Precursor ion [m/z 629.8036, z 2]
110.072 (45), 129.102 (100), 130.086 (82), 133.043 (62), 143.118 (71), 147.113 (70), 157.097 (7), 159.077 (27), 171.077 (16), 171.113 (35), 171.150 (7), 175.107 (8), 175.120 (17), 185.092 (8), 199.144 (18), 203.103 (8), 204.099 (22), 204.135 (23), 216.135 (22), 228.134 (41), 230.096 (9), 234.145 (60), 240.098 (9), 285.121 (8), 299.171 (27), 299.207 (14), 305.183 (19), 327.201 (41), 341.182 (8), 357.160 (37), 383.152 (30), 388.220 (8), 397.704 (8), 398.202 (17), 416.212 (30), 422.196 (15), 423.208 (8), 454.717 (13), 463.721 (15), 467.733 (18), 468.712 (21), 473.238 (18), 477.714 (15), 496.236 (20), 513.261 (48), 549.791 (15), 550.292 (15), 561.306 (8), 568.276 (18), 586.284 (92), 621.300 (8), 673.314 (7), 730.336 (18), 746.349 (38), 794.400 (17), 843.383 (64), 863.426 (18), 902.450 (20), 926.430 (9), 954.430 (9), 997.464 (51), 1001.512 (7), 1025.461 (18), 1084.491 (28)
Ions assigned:
129.102 → y1-H2O
130.086 → y1-NH3
133.043 → a1
147.113 → y1
216.135 → y2-H2O
230.096 → a2
234.145 → y2
305.183 → y3
357.160 → b3
397.704 → b7++
468.712 → b8-H2O++
477.714 → b8++
496.236 → b4-NH3
513.261 → b4
549.791 → y10++
550.292 → y10++ 13C
621.300 → prec-NH3++
746.349 → y7
794.400 → b7
902.450 → y8
926.430 → a8
954.430 → b8
1001.512 → y9
1025.461 → b9
Best hit: C(+57.02)PVRPPSC(+57.02)ASK
Estimated probability: 0.99
Modifications: carbamidomethylation on C1 and carbamidomethylation on C8; Calculated monoisotopic mass: 1257.5958 Da; Mass error: -2.5 ppm; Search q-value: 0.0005; Source protein: Plakophilin-1 (PKP1, Q13835); Neutral mass: 1257.593 Da; Stretches of unproven order: P5-S7

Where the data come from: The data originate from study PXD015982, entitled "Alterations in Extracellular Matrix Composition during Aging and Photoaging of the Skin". The material is from Homo sapiens. The study examines how intrinsic aging and photoaging change the proteomic composition of the human dermal extracellular matrix. Skin from six donors in two groups (likely young and aged) was sampled at the hip, the inner arm (sun-protected) and the forearm (sun-exposed). Each sample was split into sequential cellular, soluble ECM and insoluble ECM fractions, which were analysed separately. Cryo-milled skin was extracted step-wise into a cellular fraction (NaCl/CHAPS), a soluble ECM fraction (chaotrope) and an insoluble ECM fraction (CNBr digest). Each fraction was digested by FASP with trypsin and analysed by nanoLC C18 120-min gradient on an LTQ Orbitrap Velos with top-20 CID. The sample: material: skin, hip. Proteolysis was carried out with trypsin. The data come from LTQ Orbitrap Velos.